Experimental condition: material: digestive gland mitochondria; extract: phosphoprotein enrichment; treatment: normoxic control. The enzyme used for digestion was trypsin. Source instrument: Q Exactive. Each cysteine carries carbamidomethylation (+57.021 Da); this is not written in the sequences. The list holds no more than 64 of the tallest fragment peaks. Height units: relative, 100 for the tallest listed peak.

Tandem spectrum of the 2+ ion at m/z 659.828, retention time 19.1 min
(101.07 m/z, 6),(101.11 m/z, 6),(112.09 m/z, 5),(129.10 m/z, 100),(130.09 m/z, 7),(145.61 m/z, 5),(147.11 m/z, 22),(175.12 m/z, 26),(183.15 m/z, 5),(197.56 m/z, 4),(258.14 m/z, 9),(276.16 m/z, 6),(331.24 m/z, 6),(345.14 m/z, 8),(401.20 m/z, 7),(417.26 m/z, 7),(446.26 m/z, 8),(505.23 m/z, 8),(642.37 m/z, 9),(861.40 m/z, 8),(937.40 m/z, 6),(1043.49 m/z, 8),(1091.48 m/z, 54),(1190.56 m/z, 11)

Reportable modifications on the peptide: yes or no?
Nope.

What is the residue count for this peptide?
It has 11 residues.

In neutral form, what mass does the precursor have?
1317.641 Da, calculated as (m/z − 1.00728) × 2.

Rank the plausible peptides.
{"KVTENLENDEK": "very strong"}

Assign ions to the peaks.
ion	m/z
a1	101.11
y1-H2O	129.10
y1-NH3	130.09
y1	147.11
y2-H2O	258.14
y2	276.16
internal TEN	345.14
y4	505.23
y7	861.40
b9	1043.49
y9	1091.48
y10	1190.56

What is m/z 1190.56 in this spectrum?
Assignment for m/z 1190.56: y10, i.e. the last 10 residues (VTENLENDEK), charge 1+.

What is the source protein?
YWHAB_Q_Z (MEDL_42393, A0A8S3TGS3), residues 31 to 41.

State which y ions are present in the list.
y1, y2, y4, y7, y9 and y10.